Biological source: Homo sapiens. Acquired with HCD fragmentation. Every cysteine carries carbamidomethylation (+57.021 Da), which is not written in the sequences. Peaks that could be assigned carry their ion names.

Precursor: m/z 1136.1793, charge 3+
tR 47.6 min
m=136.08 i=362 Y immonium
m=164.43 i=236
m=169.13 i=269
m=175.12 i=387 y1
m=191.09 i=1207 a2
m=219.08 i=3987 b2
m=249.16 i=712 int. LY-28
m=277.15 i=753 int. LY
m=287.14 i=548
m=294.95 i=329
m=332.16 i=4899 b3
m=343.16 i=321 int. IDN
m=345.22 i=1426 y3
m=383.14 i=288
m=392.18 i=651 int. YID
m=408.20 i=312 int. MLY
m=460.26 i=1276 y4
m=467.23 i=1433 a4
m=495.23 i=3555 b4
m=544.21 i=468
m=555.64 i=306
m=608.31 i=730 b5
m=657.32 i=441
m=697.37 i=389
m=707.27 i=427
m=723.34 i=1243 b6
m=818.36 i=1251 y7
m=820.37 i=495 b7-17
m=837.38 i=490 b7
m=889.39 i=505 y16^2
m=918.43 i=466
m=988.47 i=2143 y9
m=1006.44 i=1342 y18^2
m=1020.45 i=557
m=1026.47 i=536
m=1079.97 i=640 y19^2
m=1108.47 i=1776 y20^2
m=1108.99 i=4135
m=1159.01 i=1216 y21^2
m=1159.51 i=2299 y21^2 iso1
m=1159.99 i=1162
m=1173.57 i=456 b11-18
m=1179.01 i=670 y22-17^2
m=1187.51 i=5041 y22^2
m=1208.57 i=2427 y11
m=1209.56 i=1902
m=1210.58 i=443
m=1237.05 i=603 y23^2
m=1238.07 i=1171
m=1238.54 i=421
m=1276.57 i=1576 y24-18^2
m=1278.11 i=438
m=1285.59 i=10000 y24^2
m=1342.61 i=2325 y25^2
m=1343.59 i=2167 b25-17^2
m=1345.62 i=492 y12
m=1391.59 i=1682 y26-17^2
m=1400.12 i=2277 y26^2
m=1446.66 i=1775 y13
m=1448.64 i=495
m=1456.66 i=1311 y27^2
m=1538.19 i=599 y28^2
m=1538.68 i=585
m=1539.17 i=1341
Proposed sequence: SMLYIDNPVGTGFSFTDDTHGYAVNEDDVAR (confidence 99%)
Formula: C148H216N38O53S
Intensity explained: 80%
Residues the ladder does not order: S1-M2, S14-F15, T16-D18, G21-Y22, A23-V24, N25-D27, V29-A30